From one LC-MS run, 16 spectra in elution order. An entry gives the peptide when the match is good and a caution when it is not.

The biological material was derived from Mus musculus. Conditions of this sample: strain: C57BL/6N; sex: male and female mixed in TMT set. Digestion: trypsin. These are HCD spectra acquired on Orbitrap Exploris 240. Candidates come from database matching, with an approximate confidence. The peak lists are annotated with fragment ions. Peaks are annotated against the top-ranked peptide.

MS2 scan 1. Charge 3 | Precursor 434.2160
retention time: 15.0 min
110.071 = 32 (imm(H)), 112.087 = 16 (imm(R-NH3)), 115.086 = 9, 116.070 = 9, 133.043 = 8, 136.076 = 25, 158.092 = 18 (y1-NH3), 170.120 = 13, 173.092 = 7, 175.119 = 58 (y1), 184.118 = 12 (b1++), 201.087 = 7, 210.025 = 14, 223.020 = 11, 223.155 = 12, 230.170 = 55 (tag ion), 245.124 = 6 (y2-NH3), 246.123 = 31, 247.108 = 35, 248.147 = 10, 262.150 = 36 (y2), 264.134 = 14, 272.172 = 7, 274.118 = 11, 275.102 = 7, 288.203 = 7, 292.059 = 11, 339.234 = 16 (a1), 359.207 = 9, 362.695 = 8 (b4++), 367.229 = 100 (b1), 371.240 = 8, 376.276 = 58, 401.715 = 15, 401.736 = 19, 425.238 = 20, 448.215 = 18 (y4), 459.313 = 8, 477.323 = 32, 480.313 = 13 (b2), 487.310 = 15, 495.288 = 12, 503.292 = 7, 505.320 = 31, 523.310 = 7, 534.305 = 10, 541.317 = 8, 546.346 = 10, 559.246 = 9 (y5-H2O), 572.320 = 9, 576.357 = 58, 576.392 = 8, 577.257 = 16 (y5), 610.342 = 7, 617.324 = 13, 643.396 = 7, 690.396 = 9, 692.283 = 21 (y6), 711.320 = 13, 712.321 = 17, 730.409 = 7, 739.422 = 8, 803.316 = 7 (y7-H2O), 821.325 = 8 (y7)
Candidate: (tmt)-HIEDEGESR
Estimated confidence: 0.99
Runners-up: none

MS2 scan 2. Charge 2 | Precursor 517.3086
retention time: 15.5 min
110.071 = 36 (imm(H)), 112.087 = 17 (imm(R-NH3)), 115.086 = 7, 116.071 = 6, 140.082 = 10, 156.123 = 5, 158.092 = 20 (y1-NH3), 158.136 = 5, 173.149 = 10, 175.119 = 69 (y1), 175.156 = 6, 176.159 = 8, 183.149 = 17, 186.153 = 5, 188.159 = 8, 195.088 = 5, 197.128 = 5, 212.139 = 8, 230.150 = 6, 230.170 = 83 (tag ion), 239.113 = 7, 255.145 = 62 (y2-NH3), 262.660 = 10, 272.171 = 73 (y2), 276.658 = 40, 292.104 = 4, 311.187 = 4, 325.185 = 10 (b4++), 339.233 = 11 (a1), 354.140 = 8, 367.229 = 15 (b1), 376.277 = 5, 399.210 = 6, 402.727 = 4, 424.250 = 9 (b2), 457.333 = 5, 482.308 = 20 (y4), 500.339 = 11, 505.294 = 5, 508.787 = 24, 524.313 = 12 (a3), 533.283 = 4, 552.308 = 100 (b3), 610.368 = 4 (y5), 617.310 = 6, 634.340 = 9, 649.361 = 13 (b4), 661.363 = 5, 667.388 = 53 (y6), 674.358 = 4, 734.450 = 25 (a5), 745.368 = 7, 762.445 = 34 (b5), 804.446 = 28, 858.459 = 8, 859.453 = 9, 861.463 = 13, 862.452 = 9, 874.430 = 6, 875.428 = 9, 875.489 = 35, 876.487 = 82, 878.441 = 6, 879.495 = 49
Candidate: (tmt)-HGQPIPR
Estimated confidence: 0.99
Runners-up: none

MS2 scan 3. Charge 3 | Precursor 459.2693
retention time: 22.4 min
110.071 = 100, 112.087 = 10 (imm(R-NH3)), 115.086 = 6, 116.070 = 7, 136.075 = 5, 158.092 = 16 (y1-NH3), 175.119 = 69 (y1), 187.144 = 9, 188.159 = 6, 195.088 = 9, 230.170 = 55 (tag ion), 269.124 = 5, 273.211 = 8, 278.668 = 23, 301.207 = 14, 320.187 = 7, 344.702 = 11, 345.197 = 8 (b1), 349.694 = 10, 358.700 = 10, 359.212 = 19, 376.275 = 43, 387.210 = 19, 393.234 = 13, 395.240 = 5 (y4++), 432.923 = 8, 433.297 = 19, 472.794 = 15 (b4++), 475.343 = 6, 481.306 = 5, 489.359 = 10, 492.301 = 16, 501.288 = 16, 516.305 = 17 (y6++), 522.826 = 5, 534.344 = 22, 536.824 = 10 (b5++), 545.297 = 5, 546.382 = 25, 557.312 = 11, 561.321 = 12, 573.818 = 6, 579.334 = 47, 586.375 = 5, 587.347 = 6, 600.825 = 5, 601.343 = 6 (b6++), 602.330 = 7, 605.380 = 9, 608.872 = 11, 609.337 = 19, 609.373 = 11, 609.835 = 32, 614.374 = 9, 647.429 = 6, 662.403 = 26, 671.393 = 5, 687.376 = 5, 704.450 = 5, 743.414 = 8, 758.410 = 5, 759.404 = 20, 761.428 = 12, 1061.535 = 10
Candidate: (tmt)-DLEK(tmt)QER
Estimated confidence: 0.95
Runners-up: none

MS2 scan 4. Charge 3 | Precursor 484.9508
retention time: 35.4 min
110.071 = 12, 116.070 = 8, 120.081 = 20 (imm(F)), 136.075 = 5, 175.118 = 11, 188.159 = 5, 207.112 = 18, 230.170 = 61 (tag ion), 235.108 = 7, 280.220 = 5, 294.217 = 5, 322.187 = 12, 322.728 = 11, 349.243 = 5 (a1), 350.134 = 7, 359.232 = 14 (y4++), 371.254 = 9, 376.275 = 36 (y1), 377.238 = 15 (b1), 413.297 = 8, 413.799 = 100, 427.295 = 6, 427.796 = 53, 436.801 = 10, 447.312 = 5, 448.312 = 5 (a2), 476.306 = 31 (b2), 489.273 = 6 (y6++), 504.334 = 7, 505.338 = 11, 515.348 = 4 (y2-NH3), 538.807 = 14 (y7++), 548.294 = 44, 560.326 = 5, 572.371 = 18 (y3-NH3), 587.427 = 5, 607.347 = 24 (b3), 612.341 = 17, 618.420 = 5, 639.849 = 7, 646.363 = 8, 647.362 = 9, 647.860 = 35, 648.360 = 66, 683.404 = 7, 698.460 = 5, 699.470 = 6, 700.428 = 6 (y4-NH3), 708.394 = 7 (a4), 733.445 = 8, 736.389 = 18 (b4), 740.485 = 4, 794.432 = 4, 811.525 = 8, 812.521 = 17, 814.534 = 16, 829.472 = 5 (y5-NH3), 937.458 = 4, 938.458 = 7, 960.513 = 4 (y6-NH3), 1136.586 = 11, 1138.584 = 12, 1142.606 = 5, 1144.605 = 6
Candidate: (tmt)-FVMEQGRK(tmt)
Estimated confidence: 0.99
Runners-up: none

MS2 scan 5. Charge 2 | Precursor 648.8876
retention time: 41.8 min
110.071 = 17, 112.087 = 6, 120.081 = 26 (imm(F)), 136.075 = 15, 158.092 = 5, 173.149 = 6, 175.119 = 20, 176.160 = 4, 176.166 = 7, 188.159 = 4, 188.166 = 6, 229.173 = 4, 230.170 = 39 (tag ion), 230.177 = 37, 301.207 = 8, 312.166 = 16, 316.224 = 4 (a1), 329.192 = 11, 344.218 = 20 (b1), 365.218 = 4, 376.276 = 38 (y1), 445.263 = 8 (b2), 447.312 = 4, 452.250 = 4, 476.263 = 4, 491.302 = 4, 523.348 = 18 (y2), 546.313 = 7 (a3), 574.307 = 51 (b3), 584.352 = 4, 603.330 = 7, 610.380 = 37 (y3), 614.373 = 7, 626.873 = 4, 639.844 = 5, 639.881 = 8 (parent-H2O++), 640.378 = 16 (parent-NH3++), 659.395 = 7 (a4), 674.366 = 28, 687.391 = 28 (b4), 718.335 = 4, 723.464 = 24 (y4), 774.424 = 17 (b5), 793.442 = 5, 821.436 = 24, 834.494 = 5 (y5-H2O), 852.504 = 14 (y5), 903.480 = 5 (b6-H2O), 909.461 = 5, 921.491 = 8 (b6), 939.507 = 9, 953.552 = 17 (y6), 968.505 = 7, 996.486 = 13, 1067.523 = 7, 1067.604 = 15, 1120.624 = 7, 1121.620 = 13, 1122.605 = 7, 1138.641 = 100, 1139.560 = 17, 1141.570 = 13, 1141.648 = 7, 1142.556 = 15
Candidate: (tmt)-NTEISFK(tmt)
Estimated confidence: 0.80
Runners-up: none

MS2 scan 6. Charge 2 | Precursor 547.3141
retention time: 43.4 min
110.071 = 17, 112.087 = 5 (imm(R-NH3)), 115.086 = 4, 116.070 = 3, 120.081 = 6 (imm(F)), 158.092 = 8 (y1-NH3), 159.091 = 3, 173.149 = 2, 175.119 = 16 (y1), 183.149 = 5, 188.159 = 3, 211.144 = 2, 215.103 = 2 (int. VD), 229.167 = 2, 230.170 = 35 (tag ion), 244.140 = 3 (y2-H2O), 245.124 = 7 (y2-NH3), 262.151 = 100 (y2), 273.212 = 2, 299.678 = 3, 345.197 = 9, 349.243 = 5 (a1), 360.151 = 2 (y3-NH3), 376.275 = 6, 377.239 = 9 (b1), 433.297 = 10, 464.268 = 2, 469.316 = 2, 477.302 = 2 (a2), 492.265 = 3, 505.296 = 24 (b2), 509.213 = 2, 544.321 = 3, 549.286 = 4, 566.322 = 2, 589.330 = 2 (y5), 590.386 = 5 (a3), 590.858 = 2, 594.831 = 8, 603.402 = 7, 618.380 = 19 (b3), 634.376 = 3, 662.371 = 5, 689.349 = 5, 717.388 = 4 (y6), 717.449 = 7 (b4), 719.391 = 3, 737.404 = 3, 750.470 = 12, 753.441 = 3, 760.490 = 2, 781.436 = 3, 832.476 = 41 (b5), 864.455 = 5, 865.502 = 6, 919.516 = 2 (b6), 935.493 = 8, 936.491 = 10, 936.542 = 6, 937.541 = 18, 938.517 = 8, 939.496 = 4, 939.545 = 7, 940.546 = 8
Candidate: (tmt)-FQLVDSR
Estimated confidence: 0.99
Runners-up: none

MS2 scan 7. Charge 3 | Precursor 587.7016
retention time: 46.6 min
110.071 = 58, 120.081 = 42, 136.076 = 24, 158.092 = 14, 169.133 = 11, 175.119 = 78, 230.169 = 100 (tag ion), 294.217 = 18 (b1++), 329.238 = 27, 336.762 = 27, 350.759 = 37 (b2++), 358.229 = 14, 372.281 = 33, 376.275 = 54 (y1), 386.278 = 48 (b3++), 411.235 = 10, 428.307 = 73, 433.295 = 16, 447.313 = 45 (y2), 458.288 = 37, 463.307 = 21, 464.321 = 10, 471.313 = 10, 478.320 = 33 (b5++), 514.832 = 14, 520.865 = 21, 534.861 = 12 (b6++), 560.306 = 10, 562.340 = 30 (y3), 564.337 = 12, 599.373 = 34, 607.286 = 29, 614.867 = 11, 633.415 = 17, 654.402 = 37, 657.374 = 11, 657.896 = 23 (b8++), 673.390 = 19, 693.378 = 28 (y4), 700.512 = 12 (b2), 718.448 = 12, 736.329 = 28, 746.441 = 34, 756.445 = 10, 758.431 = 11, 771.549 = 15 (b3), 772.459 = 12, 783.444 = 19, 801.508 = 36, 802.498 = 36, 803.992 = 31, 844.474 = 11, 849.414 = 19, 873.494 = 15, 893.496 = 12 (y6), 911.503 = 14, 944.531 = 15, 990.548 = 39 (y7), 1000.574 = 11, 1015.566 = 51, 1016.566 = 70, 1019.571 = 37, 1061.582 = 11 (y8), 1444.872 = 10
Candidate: (tmt)-K(tmt)LAPSLMDAK(tmt)
Estimated confidence: 0.99
Runners-up: none
Looks chimeric with: (tmt)-VVPEEQLEAETMR/3 at m/z 587.31, with y1 175.119, b2 428.307, y5 607.286, b4 654.402, y6 736.329, b5 783.444, y7 849.414, b6 911.503

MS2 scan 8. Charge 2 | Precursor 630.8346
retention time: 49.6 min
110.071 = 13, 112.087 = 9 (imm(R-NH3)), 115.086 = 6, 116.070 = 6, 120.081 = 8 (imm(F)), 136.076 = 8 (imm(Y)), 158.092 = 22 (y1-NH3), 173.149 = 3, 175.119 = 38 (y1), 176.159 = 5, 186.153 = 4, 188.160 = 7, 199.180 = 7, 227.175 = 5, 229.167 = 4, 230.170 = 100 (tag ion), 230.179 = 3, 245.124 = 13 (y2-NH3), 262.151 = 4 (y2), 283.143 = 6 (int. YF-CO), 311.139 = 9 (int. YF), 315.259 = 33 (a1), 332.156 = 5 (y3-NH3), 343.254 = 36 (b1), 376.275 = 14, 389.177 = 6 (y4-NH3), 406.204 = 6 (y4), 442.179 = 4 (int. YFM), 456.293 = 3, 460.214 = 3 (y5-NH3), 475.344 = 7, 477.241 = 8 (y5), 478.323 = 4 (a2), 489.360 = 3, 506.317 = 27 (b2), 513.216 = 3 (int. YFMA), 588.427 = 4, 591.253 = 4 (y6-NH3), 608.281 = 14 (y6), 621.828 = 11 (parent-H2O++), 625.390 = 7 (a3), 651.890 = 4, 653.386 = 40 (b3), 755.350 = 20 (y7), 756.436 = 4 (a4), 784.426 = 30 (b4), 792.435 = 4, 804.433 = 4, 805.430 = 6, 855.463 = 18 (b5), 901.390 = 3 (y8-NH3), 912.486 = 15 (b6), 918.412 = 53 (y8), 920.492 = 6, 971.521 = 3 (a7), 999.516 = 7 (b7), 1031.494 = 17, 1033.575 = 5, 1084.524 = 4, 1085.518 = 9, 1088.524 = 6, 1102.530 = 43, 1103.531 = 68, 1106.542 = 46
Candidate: (tmt)-IYFMAGSSR
Estimated confidence: 0.99
Runners-up: none

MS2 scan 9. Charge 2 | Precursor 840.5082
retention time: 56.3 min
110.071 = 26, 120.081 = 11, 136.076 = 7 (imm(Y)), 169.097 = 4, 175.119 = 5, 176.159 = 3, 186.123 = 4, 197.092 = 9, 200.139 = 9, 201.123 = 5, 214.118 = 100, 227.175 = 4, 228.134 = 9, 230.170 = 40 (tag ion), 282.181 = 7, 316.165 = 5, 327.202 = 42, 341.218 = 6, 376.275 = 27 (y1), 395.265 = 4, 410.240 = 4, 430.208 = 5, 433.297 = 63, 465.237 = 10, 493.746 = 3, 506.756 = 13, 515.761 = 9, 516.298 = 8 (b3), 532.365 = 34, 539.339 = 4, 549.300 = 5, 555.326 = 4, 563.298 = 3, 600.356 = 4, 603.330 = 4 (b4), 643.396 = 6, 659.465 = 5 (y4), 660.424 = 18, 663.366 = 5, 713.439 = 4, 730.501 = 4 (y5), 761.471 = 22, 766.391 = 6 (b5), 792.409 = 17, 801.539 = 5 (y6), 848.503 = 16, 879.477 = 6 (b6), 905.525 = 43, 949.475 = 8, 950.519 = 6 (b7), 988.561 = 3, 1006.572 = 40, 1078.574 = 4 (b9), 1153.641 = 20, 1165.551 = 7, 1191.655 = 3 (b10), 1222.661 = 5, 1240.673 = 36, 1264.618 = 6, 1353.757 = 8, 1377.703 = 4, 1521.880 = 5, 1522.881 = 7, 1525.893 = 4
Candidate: (tmt)-TGQSYLAAGLLK(tmt)
Estimated confidence: 0.90
Runners-up: none

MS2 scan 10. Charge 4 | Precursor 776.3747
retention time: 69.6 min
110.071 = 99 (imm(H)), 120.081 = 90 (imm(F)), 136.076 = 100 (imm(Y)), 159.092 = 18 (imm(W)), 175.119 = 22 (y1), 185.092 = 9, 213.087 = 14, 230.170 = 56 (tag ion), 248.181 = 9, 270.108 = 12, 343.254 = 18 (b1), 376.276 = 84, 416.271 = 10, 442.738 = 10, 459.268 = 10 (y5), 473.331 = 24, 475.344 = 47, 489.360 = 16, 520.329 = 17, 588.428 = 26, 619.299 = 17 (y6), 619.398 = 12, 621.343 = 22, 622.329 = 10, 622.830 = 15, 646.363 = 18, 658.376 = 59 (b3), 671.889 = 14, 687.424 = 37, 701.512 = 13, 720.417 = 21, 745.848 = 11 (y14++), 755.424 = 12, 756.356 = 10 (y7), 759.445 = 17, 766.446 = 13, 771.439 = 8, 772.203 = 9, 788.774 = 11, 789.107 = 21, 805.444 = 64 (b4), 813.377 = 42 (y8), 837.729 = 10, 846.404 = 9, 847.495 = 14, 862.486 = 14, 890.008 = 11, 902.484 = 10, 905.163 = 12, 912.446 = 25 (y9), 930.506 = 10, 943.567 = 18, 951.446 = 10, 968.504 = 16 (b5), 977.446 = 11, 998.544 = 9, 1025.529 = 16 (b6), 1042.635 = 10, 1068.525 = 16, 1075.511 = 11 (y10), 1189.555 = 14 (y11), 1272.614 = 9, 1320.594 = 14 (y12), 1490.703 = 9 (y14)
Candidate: (tmt)-IWEFYGSTEGNVGLMNYVGHC(cam)GAVGR
Estimated confidence: 0.99
Runners-up: none

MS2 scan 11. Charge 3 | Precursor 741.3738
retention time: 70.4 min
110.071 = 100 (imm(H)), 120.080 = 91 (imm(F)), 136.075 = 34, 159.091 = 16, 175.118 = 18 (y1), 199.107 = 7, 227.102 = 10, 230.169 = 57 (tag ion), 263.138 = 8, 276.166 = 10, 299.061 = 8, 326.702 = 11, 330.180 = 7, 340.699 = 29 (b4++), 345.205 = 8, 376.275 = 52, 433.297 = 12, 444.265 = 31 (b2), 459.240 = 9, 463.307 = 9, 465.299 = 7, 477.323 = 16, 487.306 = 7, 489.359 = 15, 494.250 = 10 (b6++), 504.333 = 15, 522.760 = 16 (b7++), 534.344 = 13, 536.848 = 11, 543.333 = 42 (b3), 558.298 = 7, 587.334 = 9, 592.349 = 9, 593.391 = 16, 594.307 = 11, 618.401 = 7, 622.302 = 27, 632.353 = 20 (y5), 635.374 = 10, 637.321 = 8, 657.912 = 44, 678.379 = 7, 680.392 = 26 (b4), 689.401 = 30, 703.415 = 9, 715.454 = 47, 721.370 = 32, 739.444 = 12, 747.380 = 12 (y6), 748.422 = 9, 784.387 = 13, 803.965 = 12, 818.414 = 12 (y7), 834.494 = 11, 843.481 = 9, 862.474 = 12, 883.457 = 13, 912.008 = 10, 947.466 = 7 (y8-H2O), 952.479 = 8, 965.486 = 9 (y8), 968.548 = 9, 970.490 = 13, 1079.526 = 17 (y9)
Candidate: (tmt)-VDVHFC(cam)GVNFADILAC(cam)R
Estimated confidence: 0.99
Runners-up: none

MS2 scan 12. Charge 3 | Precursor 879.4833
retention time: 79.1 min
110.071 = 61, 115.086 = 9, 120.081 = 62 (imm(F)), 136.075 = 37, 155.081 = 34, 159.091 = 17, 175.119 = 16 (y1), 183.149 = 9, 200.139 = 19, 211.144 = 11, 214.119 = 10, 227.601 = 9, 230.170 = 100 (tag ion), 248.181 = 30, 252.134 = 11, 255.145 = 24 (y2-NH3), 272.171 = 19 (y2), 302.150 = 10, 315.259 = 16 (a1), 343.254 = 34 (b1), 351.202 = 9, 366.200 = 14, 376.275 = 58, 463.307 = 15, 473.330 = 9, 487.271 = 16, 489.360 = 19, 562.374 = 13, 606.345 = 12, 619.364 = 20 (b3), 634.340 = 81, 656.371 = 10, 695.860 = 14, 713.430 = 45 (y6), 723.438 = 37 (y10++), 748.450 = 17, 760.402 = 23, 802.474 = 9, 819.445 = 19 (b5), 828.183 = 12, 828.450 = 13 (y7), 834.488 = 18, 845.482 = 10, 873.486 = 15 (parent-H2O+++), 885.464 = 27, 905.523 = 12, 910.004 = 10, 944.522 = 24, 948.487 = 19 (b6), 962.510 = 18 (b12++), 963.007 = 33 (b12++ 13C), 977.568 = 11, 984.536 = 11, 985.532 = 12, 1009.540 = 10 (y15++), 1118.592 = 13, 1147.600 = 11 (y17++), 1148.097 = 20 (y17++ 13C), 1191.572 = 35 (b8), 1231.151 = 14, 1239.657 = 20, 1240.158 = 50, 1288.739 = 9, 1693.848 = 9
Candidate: (tmt)-LFEAEEQDLFK(tmt)DIQSLPR
Estimated confidence: 0.99
Runners-up: none

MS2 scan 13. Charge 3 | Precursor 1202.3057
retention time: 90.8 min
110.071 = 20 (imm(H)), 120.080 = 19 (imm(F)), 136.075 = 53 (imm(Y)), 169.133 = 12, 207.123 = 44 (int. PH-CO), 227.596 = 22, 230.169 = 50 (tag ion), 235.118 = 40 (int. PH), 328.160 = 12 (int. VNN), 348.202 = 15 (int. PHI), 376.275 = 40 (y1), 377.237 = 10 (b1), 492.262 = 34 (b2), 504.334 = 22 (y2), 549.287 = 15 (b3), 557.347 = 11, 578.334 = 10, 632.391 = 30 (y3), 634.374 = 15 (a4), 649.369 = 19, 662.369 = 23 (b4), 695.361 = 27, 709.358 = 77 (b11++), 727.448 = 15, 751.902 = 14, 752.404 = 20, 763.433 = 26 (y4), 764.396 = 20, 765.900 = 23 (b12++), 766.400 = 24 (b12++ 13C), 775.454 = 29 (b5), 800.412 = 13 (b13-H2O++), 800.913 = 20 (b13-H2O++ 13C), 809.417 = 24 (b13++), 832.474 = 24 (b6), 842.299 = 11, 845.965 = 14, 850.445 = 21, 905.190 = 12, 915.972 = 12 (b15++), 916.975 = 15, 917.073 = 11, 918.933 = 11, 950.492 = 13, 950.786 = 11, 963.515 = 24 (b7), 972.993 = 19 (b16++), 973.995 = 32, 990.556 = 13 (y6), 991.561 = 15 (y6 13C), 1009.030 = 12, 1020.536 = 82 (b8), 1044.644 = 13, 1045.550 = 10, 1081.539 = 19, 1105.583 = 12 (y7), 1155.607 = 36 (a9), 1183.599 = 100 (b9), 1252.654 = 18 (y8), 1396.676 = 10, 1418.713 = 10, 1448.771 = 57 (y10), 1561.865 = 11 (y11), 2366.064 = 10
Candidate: (tmt)-FDGILGMGYPHISVNNVLPVFDNLMQQK(tmt)
Estimated confidence: 0.99
Runners-up: none

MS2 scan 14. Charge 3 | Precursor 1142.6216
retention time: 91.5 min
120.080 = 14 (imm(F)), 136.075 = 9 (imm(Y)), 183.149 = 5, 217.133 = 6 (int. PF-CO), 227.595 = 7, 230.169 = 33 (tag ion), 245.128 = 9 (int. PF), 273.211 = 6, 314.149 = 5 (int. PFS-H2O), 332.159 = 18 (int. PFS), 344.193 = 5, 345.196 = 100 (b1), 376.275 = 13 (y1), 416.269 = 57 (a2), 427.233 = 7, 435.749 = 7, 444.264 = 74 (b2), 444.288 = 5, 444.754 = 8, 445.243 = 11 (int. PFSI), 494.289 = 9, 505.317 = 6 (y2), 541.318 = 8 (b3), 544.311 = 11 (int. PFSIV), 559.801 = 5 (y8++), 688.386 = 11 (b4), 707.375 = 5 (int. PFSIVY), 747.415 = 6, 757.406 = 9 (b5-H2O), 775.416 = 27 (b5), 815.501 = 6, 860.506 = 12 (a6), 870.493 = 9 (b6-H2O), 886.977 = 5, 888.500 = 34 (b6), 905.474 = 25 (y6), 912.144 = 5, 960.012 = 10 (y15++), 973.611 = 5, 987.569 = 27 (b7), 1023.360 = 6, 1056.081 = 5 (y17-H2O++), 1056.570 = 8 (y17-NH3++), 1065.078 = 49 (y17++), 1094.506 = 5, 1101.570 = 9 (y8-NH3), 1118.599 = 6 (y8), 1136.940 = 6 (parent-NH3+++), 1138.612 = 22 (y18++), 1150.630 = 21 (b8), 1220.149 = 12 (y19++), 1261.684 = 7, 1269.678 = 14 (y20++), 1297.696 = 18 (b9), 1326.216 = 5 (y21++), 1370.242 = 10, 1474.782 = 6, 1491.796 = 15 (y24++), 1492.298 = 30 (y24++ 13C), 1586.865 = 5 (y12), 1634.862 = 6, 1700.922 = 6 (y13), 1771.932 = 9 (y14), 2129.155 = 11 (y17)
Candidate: (tmt)-DVPFSIVYFPLFANLNQLGRPSSEEK(tmt)
Estimated confidence: 0.99
Runners-up: none

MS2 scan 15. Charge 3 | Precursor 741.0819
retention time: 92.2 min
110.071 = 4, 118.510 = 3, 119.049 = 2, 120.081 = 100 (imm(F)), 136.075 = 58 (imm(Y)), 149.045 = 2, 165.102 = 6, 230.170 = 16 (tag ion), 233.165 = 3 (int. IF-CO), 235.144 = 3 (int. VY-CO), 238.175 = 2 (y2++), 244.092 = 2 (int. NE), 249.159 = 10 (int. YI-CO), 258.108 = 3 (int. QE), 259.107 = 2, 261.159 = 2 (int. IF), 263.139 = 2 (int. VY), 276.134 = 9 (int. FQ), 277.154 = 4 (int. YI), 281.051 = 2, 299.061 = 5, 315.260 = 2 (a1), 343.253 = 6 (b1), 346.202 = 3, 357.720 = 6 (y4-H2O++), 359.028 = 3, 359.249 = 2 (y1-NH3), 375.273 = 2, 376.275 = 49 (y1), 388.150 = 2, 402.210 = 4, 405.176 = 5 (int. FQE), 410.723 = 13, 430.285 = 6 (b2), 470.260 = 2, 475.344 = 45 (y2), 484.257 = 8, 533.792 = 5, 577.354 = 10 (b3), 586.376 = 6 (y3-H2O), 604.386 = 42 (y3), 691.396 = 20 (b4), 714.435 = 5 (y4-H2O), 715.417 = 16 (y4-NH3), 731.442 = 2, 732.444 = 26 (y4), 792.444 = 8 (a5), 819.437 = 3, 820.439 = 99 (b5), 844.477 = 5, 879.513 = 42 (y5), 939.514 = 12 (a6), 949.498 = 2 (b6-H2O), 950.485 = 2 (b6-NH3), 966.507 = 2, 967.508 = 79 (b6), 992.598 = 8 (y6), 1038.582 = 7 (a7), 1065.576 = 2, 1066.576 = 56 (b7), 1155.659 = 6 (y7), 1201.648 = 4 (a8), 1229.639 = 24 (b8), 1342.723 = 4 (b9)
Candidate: (tmt)-ISFNEFVYIFQEVK(tmt)
Estimated confidence: 0.99
Runners-up: none

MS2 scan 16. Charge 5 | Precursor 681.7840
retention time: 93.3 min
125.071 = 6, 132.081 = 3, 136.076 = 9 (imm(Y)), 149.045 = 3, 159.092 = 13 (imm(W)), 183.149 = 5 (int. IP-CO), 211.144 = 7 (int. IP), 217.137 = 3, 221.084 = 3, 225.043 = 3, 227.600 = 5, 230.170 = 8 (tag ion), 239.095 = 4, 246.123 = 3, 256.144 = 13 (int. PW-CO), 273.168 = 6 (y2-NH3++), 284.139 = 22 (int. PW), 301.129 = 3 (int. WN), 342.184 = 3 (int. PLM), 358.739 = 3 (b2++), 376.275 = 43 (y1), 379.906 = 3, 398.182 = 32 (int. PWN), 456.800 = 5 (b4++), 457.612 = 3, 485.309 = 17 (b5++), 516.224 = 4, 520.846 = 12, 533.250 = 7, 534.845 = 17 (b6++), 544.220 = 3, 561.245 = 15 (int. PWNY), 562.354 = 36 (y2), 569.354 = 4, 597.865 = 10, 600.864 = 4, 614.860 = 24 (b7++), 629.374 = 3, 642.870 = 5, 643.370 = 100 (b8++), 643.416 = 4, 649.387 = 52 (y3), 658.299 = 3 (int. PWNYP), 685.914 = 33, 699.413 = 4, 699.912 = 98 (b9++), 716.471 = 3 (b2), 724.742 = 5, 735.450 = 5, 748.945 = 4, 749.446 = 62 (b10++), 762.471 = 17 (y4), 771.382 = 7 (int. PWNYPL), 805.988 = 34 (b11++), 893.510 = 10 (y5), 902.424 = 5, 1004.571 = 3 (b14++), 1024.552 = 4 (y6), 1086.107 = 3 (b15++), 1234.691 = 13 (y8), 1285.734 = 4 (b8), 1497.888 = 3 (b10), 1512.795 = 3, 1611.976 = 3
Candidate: (tmt)-K(tmt)EPVGVC(cam)GIVIPWNYPLMMLSWK(tmt)
Estimated confidence: 0.99
Runners-up: none